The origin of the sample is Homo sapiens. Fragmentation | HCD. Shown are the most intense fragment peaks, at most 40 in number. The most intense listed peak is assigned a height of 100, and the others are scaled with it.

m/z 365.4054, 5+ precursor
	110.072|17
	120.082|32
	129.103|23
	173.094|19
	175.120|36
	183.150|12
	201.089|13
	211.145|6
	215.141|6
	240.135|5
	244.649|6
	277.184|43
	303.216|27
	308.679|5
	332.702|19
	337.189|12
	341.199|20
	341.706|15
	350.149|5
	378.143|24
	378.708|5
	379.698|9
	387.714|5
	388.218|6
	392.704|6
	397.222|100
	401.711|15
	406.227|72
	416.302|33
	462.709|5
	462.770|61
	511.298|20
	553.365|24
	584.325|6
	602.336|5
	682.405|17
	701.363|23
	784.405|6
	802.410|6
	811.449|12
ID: AEKPAFGTPLEEHLKR, probability 99%
Mods: none; Elemental formula: C82H131N23O24; Precursor error: +9.2 ppm; Backbone bonds with an ion: 10 of 15; Species: Homo sapiens; Observed mass: 1821.991 Da
Fragment matches:
	110.072|17 H immonium
	120.082|32 F immonium
	129.103|23 n/a
	173.094|19 a2
	175.120|36 y1
	183.150|12 int(PL-CO)
	201.089|13 b2
	211.145|6 int(PL)
	215.141|6 n/a
	240.135|5 b5-H2O 2+
	244.649|6 n/a
	277.184|43 y4 2+
	303.216|27 y2
	308.679|5 n/a
	332.702|19 y5-H2O 2+
	337.189|12 n/a
	341.199|20 y8 3+
	341.706|15 y5 2+
	350.149|5 n/a
	378.143|24 n/a
	378.708|5 n/a
	379.698|9 n/a
	387.714|5 n/a
	388.218|6 n/a
	392.704|6 b8-H2O 2+
	397.222|100 y6-H2O 2+
	401.711|15 b8 2+
	406.227|72 y6 2+
	416.302|33 y3
	462.709|5 n/a
	462.770|61 y7 2+
	511.298|20 y8 2+
	553.365|24 y4
	584.325|6 n/a
	602.336|5 n/a
	682.405|17 y5
	701.363|23 b7
	784.405|6 b8-H2O
	802.410|6 b8
	811.449|12 y6